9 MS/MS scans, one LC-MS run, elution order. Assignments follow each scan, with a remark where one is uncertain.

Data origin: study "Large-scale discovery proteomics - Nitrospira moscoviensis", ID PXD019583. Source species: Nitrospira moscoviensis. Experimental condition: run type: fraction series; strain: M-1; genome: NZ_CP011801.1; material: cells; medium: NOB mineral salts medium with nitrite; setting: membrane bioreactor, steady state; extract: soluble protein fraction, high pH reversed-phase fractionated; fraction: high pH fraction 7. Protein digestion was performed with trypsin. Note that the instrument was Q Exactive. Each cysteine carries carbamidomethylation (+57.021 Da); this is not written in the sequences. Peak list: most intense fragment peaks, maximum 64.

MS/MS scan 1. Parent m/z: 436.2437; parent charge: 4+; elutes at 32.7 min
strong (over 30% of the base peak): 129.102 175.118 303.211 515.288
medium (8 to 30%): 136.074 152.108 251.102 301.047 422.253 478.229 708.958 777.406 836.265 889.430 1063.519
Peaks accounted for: y1 +R (175.12) | y2 +K (303.21) | y2^2+ (152.11) | y4 +PD (515.29) | y7^2+ +SLK (422.25) | b4 (478.23) | a2 (251.10) | immonium Y (136.07)
Best candidate: DYKAPNPISLKPDKR 90%
PTMs: none
Formula: C78H128N22O23
Calculated mass: 1740.9523 Da
Order not fixed by the main ion series: D1-A4, P5-I8, S9-K11, P12-D13

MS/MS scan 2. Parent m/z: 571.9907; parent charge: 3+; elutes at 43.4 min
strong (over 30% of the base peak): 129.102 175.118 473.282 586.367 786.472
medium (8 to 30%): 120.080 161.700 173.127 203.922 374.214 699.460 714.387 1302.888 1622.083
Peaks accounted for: y1 +R (175.12) | y3 +AQ (374.21) | y4 +V (473.28) | y5 +I (586.37) | y6 +I (699.46) | y7 +S (786.47)
Best candidate: LKPGM[Oxidation]TANVSIIVAQR 90%
PTMs: oxidation on M5
Formula: C74H132N22O22S
Calculated mass: 1712.9607 Da
Order not fixed by the main ion series: L1-V9, A14-Q15

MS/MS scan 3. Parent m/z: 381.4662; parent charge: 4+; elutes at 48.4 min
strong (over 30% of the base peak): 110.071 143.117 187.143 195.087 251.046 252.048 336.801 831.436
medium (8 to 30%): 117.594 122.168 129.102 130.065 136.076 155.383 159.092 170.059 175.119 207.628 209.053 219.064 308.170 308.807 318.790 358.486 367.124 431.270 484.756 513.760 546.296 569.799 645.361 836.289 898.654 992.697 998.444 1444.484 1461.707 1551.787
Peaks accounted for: y1 +R (175.12) | y3 +QK (431.27) | y4 +D (546.30) | y5 +V (645.36) | y6 +W (831.44) | y7^2+ +H (484.76) | y9^2+ +IG (569.80) | y3-NH3^2+ (207.63) | a2 (187.14) | int(IGH) (308.17) | immonium H (110.07) | immonium W (159.09)
Best candidate: TIGLIGHWVDQKR 99%
PTMs: none
Formula: C69H111N21O18
Calculated mass: 1521.8416 Da
Order not fixed by the main ion series: T1-L4, I5-G6, Q11-K12

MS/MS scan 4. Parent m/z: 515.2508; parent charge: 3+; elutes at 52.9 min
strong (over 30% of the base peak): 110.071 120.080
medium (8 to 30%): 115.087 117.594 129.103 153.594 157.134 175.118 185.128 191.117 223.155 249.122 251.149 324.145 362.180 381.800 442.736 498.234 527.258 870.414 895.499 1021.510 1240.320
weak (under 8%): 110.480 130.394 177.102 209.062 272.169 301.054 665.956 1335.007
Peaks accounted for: y1 +R (175.12) | y4 +HGE (498.23) | y7 +PQF (870.41) | b2 +HL (251.15) | b4 +EF (527.26) | b3-H2O (362.18) | a2 (223.16) | immonium H (110.07) | immonium F (120.08)
Best candidate: HLEFFPQFHGER 90%
PTMs: none
Formula: C73H98N20O18
Calculated mass: 1542.7368 Da
Order not fixed by the main ion series: H1-L2, E3-F4, P6-F8, H9-E11

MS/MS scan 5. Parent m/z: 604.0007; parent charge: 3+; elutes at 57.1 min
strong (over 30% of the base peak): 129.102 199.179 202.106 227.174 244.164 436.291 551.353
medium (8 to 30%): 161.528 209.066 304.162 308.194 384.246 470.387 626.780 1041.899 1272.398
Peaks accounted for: y2 +KP (244.16) | y5 +PPL (551.35) | b2 +LL (227.17) | y4-H2O (436.29) | a2 (199.18)
Best candidate: LLM[Oxidation]PDHPAPSALPPLKP 60%

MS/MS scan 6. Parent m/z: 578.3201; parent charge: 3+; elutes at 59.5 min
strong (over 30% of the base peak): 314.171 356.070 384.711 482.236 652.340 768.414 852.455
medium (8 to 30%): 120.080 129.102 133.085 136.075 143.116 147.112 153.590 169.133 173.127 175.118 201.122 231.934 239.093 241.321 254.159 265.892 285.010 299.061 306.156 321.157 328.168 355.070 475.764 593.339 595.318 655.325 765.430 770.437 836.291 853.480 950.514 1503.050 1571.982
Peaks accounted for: y1 +R (175.12) | y4 +GSY (482.24) | y5 +I (595.32) | y6 +G (652.34) | y7 +I (765.43) | y8 +S (852.46) | b2 +RP (254.16) | b5 +HTY (655.33) | b5^2+ (328.17) | b6 +L (768.41) | b6^2+ (384.71) | y2-NH3 (321.16) | b8-H2O (950.51) | b8-H2O^2+ (475.76) | int(LS-CO) (173.13) | int(LS) (201.12) | immonium Y (136.08)
Best candidate: RPHTYLLSIGIGSYR 99%
PTMs: none
Formula: C79H125N23O21
Calculated mass: 1731.9420 Da
Order not fixed by the main ion series: R1-P2, H3-Y5, G12-Y14

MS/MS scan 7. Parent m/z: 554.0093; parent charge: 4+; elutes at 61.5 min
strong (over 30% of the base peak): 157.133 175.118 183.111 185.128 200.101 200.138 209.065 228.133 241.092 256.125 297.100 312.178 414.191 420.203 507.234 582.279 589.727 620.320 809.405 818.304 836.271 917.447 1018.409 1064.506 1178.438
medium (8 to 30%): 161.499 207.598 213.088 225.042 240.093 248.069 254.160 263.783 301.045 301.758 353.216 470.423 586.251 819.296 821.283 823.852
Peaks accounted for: y1 +R (175.12) | y2 +H (312.18) | y6 (818.30) | y8 +SL (1018.41) | y9 +C (1178.44) | y9^2+ (589.73) | b2 +RP (254.16) | b3 +C (414.19) | b3^2+ (207.60) | b4^2+ +P (256.13) | b5 +A (582.28) | b8 +LGG (809.41) | int(LGG) (228.13)
Best candidate: RPCPALGGLICSLCCGEHR 99%
PTMs: only the fixed ones
Formula: C89H149N31O27S4
Calculated mass: 2212.0122 Da
Order not fixed by the main ion series: R1-P2, L6-G8, S12-L13, C14-E17
Likely also present: LAQVGLGGMGHKFPAELSGGMR [z=4] - b2 (185.13) | y4 (420.20) | y5 (507.23) | y6 (620.32) | y9 (917.45)

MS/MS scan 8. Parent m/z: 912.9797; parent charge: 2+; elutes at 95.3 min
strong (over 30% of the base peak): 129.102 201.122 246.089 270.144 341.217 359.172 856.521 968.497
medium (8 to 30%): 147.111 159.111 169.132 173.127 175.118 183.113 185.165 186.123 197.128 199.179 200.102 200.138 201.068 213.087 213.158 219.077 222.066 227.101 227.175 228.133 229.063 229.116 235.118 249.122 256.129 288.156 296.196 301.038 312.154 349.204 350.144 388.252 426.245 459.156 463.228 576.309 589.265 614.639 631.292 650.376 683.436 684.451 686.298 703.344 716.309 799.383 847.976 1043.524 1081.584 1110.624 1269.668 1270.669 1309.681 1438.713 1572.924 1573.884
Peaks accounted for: y1 +K (147.11) | y3 +TT (349.20) | y6 +STL (650.38) | y10 (968.50) | y11 +I (1081.58) | y13 +DL (1309.68) | y14 +E (1438.71) | b2 +IS (201.12) | b3 +S (288.16) | b6 +VED (631.29) | y1-H2O (129.10) | b2-H2O (183.11) | b3-H2O (270.14) | a2 (173.13) | int(IGG) (228.13) | int(LIGG) (341.22)
Best candidate: ISSVEDLIGGGFSTLTTK 99%
PTMs: none
Formula: C80H133N19O29
Calculated mass: 1823.9517 Da
Order not fixed by the main ion series: I1-S2, G9-F12, S13-L15

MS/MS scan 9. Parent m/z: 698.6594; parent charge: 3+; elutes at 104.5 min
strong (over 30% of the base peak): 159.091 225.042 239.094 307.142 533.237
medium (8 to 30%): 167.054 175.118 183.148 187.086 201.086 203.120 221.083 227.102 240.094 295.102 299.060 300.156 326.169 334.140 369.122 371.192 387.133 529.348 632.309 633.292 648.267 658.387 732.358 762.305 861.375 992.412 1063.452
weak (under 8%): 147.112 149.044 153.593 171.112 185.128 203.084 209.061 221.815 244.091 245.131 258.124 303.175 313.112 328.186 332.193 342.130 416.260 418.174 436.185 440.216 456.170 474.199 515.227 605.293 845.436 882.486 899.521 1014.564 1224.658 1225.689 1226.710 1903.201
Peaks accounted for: y1 +K (147.11) | y2 +C (307.14) | y3 +E (436.19) | y4 +P (533.24) | y5 +D (648.27) | y6 +N (762.31) | y7 +V (861.38) | y8 +M (992.41) | y9 +A (1063.45) | b2 +LG (171.11) | b3 +E (300.16) | b4 +A (371.19) | b6 +FD (633.29) | b7 +V (732.36) | b8 +L (845.44) | y3-H2O (418.17) | y4-H2O (515.23) | a6 (605.29) | int(EA) (201.09) | int(AM) (203.08) | int(PE) (227.10) | int(WA) (258.12) | int(DVL) (328.19) | int(AFD) (334.14) | int(DPE) (342.13) | int(PEC-H2O) (369.12) | int(PEC) (387.13) | int(NDPE) (456.17) | immonium W (159.09)
Best candidate: LGEAFDVLWAMVNDPECK 99%
PTMs: only the fixed ones
Formula: C93H140N22O29S2
Calculated mass: 2092.9598 Da
Order not fixed by the main ion series: L1-G2, F5-D6